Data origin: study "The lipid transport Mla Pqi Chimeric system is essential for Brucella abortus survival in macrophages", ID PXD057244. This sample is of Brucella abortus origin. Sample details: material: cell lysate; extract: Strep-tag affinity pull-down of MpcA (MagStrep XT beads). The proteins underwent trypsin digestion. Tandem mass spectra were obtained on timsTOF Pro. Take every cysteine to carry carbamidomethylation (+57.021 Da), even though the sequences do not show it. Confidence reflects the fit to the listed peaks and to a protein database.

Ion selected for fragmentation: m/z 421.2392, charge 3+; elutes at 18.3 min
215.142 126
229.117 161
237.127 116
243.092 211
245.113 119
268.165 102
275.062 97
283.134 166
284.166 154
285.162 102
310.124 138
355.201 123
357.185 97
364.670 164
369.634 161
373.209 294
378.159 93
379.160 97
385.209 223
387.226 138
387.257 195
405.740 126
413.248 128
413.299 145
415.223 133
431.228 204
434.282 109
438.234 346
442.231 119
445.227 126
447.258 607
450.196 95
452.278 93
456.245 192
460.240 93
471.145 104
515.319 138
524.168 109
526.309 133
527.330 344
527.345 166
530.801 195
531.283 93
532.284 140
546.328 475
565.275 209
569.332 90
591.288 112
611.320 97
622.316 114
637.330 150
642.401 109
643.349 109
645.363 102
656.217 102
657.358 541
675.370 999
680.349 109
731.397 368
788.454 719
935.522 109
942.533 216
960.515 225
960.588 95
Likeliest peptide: TTVATIEVDGKK
Certainty: highly likely
Monoisotopic mass: 1260.6925 Da; Backbone bonds with an ion: 5 of 11; Source protein: Large ribosomal subunit protein bL25 (rplY, Q57BY2); Position in protein: 61-72; Neutral mass: 1260.696 Da
Identified fragments:
284.166  b3-H2O
355.201  b4-H2O
373.209  b4
415.223  ATIE internal
447.258  y4
456.245  b5-H2O
546.328  y5
569.332  b6-H2O
657.358  y6-H2O
675.370  y6
788.454  y7
942.533  y9-H2O